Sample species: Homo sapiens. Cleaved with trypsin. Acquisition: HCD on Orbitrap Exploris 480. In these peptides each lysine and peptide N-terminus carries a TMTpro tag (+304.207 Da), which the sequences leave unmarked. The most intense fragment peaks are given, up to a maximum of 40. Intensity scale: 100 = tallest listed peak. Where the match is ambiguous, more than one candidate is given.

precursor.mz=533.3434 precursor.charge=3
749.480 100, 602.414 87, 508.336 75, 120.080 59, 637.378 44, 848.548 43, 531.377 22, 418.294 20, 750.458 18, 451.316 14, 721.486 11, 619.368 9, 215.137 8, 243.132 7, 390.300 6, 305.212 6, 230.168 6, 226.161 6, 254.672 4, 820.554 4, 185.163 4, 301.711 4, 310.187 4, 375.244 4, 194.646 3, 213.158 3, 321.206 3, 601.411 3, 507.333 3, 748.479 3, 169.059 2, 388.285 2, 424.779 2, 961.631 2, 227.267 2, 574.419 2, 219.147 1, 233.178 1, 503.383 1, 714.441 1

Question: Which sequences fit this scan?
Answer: IIAFVLEGK
Confidence: 99%

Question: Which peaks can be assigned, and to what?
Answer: 451.32 [y(1)] | 226.16 [y(1)++] | 508.34 [y(2)] | 254.67 [y(2)++] | 637.38 [y(3)] | 750.46 [y(4)] | 418.29 [b(1)] | 531.38 [b(2)] | 602.41 [b(3)] | 749.48 [b(4)] | 848.55 [b(5)] | 961.63 [b(6)] | 619.37 [y(3)-H2O] | 310.19 [y(3)-H2O++] | 390.30 [a(1)] | 503.38 [a(2)] | 574.42 [a(3)] | 721.49 [a(4)] | 820.55 [a(5)] | 185.16 [int(VL-CO)] | 213.16 [int(VL)] | 215.14 [int(LE-CO)] | 243.13 [int(LE)] | 120.08 [immonium F] | 305.21 [tag ion]

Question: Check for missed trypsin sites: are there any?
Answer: The peptide contains none.

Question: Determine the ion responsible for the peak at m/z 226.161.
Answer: m/z: 226.161 | Ion: y(1)++ | Description: the last residue (K), charge 2+